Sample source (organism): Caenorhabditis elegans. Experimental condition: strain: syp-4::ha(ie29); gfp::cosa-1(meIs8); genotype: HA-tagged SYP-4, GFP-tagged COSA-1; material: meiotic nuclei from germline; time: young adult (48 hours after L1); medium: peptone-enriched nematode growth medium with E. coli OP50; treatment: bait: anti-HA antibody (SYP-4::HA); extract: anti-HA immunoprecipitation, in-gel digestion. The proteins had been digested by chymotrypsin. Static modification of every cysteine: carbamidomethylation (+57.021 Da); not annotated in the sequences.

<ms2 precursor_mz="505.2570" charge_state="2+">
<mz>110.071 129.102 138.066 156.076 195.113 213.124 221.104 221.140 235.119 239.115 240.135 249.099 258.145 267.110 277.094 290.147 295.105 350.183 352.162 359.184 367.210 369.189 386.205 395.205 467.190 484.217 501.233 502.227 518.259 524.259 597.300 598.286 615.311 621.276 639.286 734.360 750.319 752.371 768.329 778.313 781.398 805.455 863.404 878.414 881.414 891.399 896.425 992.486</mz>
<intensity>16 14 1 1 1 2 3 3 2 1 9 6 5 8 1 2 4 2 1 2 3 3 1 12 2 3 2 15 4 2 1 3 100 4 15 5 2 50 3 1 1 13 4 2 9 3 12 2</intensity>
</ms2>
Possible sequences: {"KEHPDRDL": "99%"}
PTMs: none
Monoisotopic mass: 1008.4989 Da
Backbone bonds with an ion: 5 of 7
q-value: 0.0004
Neutral mass: 1008.499 Da
Stretches of unproven order: D5-D7
Fragment annotation:
110.071 immonium H
235.119 int(HP)
239.115 int(EH-CO)
240.135 b2-H2O+
249.099 int(EH-H2O)
258.145 b2+
267.110 int(EH)
367.210 a3+
369.189 int(PDR)
386.205 y3-NH3+
395.205 b3+
484.217 int(PDRD)
501.233 y4-NH3+
518.259 y4+
597.300 y5-H2O+
598.286 y5-NH3+
615.311 y5+
734.360 y6-H2O+
752.371 y6+
863.404 y7-H2O+
878.414 b7+
881.414 y7+